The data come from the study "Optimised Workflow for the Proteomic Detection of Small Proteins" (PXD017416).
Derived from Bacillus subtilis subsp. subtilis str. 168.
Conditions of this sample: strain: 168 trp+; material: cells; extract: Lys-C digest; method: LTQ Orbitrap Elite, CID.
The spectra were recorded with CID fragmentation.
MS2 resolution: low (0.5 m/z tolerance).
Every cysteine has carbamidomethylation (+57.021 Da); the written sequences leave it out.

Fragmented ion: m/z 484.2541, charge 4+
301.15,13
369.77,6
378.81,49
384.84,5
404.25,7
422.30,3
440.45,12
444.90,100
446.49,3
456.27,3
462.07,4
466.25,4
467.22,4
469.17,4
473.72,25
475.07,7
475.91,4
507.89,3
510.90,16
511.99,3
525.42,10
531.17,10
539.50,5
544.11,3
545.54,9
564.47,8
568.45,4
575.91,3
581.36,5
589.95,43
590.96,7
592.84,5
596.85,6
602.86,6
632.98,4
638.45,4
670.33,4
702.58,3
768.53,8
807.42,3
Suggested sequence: [+43.0058]-DIRIEHIEEPKTEPGK (70%)
Precursor neutral mass: 1932.987 Da
Peak labels:
301.15	y3
378.81	y7^2
507.89	y9^2
525.42	b8^2
531.17	y5
545.54	b13^3
564.47	y10^2
589.95	b9^2
632.98	y11^2
638.45	b10^2
670.33	b5
702.58	b11^2
807.42	b6